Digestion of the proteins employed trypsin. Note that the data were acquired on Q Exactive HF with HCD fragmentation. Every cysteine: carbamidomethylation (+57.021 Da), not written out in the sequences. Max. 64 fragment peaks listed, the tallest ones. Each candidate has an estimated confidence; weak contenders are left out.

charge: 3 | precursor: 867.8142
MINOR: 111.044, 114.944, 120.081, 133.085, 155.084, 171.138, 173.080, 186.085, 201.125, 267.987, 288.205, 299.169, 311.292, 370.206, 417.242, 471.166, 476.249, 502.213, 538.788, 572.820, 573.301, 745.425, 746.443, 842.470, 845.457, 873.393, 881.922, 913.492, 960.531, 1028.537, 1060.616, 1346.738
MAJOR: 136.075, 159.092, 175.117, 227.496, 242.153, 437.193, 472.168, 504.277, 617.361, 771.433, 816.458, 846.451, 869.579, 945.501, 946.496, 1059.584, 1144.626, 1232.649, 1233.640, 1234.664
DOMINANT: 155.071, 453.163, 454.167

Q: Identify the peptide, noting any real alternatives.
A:
1) YALQLQQIQGLISSIEAQLSELR (secure, 99%)

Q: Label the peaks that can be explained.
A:
175.117 y(1)+
288.205 y(2)+
417.242 y(3)+
504.277 y(4)+
617.361 y(5)+
745.425 y(6)+
816.458 y(7)+
945.501 y(8)+
573.301 y(10)++
1232.649 y(11)+
476.249 b(4)+
845.457 b(7)+
299.169 int. IQG
370.206 int. QLQ
136.075 immonium Y

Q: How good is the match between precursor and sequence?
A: Error in ppm: +1.3 (calculated m/z 867.8131).